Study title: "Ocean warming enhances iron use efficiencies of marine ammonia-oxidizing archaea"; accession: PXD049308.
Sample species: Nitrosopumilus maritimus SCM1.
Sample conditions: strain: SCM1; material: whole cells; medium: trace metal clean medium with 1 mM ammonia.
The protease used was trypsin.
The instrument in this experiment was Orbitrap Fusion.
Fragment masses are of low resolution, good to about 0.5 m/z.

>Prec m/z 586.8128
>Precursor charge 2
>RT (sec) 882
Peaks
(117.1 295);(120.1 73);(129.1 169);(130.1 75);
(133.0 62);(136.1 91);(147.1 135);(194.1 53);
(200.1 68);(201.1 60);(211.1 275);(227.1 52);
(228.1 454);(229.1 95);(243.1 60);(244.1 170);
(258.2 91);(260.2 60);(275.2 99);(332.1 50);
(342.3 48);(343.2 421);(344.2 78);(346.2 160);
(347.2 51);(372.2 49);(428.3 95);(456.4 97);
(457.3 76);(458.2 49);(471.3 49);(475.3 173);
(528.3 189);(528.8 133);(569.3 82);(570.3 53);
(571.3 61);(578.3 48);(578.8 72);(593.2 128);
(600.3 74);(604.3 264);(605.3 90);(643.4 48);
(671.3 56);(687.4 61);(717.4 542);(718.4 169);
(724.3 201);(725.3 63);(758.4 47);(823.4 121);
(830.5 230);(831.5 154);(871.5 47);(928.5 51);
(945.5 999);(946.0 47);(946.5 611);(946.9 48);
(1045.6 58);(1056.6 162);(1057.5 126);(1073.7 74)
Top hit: VQDIIEEAQK (0.99)
PTMs: none
Elemental formula: C50H85N13O19
Error: +2.2 ppm
Bond coverage: 9 of 9
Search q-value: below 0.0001
Peaks accounted for: y1-H2O at 129.1, y1 at 147.1, b2-NH3 at 211.1, b2 at 228.1, y2-NH3 at 258.2, y2 at 275.2, b3 at 343.2, y3 at 346.2, a4 at 428.3, b4 at 456.4, y4 at 475.3, y9-H2O^2 at 528.3, b5 at 569.3, y5 at 604.3, y5 13C at 605.3, y6 at 717.4, y6 13C at 718.4, y7 at 830.5, y7 13C at 831.5, y8-NH3 at 928.5, y8 at 945.5, y9-NH3 at 1056.6, y9-NH3 13C at 1057.5, y9 at 1073.7